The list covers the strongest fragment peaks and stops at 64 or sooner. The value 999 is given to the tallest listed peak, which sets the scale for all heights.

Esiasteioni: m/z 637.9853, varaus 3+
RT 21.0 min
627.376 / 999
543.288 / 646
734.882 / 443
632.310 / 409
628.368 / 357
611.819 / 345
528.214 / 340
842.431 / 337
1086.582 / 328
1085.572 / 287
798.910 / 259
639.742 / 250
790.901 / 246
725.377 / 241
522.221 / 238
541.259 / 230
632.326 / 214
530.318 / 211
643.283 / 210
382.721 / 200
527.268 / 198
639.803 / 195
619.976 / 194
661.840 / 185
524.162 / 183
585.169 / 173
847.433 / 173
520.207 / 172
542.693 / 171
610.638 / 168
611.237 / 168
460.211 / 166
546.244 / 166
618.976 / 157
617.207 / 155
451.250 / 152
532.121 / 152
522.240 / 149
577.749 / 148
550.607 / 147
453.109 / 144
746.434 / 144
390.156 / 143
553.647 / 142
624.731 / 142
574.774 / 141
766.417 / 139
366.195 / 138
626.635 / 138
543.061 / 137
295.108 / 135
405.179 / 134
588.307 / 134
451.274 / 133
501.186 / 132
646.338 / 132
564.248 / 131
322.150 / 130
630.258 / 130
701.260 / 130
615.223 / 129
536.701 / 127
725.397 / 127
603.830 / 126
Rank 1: GGNSQFVHPSHHPEIIR
Probability: 99%
Mods: none; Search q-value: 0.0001; Peptide ends: one end was not made by the enzyme; Residues whose order the peaks leave open: G2-N3, F6-V7, P9-S10, E14-R17
What each peak is:
y6 2+	382.72
b8-H2O 2+	405.18
y7 2+	451.25
y4	530.32
y9 2+	543.29
y10 2+	611.82
y16 3+	618.98
y5	627.38
p-NH3 3+	632.31
b12 2+	643.28
y12 2+	734.88
y6-H2O	746.43
y13 2+	798.91
y14 2+	842.43
y9	1085.57
y9 isotope	1086.58

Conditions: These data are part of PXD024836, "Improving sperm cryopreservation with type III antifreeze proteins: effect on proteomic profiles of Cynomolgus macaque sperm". Recorded for this sample: organism: Macaca fascicularis; material: sperm. Digestion was done with trypsin. The instrument in this experiment was timsTOF Pro.